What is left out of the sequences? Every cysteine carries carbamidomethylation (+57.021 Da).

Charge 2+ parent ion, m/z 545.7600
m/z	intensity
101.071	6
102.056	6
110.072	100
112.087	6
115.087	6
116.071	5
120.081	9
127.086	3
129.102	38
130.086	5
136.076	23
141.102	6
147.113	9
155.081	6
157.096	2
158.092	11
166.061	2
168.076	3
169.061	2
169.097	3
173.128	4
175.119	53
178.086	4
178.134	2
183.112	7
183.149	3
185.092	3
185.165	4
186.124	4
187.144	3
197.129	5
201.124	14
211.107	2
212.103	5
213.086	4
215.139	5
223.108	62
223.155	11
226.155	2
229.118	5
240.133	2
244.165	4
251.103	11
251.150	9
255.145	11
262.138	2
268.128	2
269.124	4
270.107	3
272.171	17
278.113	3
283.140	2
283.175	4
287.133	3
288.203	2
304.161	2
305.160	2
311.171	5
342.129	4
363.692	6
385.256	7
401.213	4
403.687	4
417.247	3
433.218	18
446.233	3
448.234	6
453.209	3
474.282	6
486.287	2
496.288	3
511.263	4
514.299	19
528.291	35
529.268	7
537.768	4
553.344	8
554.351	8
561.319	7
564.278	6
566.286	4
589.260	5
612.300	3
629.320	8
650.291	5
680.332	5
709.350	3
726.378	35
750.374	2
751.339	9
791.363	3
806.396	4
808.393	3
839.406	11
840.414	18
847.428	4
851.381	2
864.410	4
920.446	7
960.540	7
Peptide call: SYNPDELPR (0.99)
Modifications: none | Cleavages seen: 7 of 8 | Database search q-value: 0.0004 | Species: Neurospora crassa | Residues the ladder does not order: S1-Y2
Labelled peaks:
* 102.056 = E immonium
* 112.087 = R-NH3 immonium
* 136.076 = Y immonium
* 158.092 = y1-NH3
* 175.119 = y1
* 223.108 = a2
* 251.103 = b2
* 255.145 = y2-NH3
* 272.171 = y2
* 342.129 = int PDE
* 363.692 = y6 2+
* 385.256 = y3
* 496.288 = y4-H2O
* 514.299 = y4
* 612.300 = y5-NH3
* 629.320 = y5
* 709.350 = y6-NH3
* 726.378 = y6
* 840.414 = y7

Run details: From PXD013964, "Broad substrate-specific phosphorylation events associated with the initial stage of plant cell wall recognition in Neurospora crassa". Organism: Neurospora crassa. Recorded for this sample: strain: FGSC 2489; genotype: wild type; medium: Vogel's salts, pre-grown on 2% sucrose; treatment: glucomannodextrins; dose: 2 mM; time: 2 minute. Proteins were digested with trypsin. For these measurements the instrument was Q Exactive.